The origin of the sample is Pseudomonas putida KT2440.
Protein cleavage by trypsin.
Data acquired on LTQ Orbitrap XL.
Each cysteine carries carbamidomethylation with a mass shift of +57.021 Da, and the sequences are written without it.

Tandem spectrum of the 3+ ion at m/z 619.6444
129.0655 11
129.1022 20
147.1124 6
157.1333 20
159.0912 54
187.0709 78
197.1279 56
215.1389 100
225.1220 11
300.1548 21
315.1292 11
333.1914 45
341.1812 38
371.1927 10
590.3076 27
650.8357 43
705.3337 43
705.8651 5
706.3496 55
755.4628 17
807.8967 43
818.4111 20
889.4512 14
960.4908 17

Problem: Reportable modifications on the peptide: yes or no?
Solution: No reportable modification.

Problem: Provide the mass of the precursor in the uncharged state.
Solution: First m/z − 1.00728, then × 3: 1855.911 Da.

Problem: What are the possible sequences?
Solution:
#1 EIGEQPDKAALDAWWK - 0.99

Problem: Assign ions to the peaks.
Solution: 147.1124 [y1] | 333.1914 [y2] | 590.3076 [y4] | 705.3337 [y5] | 818.4111 [y6] | 889.4512 [y7] | 960.4908 [y8] | 650.8357 [y11^2] | 807.8967 [y14^2] | 300.1548 [b3] | 129.1022 [y1-H2O] | 705.8651 [y12-H2O^2] | 706.3496 [y12-NH3^2] | 225.1220 [b2-H2O] | 215.1389 [a2] | 187.0709 [internal GE] | 315.1292 [internal GEQ] | 341.1812 [internal PDK] | 371.1927 [internal AALD] | 159.0912 [immonium W]

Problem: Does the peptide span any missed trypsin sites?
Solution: Cleavage did not occur after K8; the total is 1.

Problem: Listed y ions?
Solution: y1, y2, y4, y5, y6, y7, y8, y11 and y14.

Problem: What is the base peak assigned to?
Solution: m/z 215.1389 is due to a2, that is, the first 2 residues (EI), charge 1+, minus CO.